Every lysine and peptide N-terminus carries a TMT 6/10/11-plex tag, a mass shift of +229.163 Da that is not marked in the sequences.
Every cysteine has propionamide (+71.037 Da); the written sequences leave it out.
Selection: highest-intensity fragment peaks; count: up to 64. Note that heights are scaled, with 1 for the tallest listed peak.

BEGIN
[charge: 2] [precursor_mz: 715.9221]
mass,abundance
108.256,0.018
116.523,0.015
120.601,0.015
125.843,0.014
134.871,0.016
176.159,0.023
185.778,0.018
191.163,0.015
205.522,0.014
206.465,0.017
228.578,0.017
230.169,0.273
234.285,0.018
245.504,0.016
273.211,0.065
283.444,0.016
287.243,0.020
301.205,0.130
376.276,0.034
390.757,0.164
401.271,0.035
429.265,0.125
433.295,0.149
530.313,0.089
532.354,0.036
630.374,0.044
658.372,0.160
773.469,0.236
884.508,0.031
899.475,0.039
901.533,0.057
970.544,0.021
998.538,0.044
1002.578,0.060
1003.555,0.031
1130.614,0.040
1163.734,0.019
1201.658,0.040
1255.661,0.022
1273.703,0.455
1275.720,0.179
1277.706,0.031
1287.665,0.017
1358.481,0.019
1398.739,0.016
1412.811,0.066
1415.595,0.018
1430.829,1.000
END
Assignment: AQTQGPSVGK
Conf.: 99%
Could also be: nothing close
Molecular formula: C56[13C]8H109N15[15N]2O19 | Cleavages seen: 7 of 9 | Species: Mus musculus | Precursor neutral mass: 1429.830 Da | Stretches of unproven order: G5-S7
Peak annotations: 1430.829 = precursor, 230.169 = whole tag, 773.469 = y(6), 658.372 = b(4), 433.295 = y(2), 301.205 = b(1), 429.265 = b(2), 530.313 = b(3), 273.211 = a(1), 1002.578 = y(8), 901.533 = y(7), 630.374 = a(4), 998.538 = b(8), 899.475 = b(7), 401.271 = a(2), 376.276 = y(1), 884.508 = y(7)-NH3, 970.544 = a(8)

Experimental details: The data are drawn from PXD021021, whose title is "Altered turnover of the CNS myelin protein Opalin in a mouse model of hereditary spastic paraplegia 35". The biological material was derived from Mus musculus. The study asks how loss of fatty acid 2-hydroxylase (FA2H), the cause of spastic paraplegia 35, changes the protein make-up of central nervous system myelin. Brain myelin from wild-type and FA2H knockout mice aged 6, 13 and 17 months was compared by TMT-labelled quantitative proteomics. Experimental condition: material: brain myelin; mixed conditions: wild type and FA2H knockout at 6, 13 and 17 months. Digestion was done with trypsin. Acquisition instrument: LTQ Orbitrap Velos. Note that fragments of known charge are reported as if singly charged.